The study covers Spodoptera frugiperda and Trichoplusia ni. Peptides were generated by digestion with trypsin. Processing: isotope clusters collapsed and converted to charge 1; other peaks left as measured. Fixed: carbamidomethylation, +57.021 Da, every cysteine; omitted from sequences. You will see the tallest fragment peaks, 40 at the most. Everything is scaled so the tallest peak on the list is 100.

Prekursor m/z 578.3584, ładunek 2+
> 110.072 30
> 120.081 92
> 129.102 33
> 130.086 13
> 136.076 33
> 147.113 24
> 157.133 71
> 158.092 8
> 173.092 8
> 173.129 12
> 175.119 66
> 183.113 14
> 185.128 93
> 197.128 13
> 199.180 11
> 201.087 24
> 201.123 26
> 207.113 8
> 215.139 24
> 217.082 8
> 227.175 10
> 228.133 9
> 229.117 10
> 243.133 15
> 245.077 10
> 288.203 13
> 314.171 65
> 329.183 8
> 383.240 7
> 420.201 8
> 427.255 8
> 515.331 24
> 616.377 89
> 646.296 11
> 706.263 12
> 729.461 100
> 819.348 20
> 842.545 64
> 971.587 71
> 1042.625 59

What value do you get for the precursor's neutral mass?
The expression (m/z − 1.00728) × 2 evaluates to 1154.702 Da.

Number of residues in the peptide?
Residue count: 10.

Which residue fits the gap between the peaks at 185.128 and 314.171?
gap=129.043; residue=glutamate (E); residue mass=129.043

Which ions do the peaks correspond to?
m/z 175.119: y1
m/z 288.203: y2
m/z 515.331: y4
m/z 616.377: y5
m/z 729.461: y6
m/z 842.545: y7
m/z 971.587: y8
m/z 1042.625: y9
m/z 185.128: b2
m/z 314.171: b3
m/z 427.255: b4
m/z 158.092: y1-NH3
m/z 157.133: a2
m/z 173.092: internal AE-CO
m/z 197.128: internal LT-H2O
m/z 199.180: internal LL-CO
m/z 201.087: internal AE
m/z 215.139: internal LT
m/z 227.175: internal LL
m/z 228.133: internal NL
m/z 243.133: internal EL
m/z 329.183: internal LTN

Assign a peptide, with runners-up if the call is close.
IAELLTNLLR
P(correct): 0.99
Next best: nothing close

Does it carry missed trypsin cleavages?
No missed cleavages.

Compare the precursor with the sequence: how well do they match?
The error is -0.1 ppm, given a calculated m/z of 578.3584.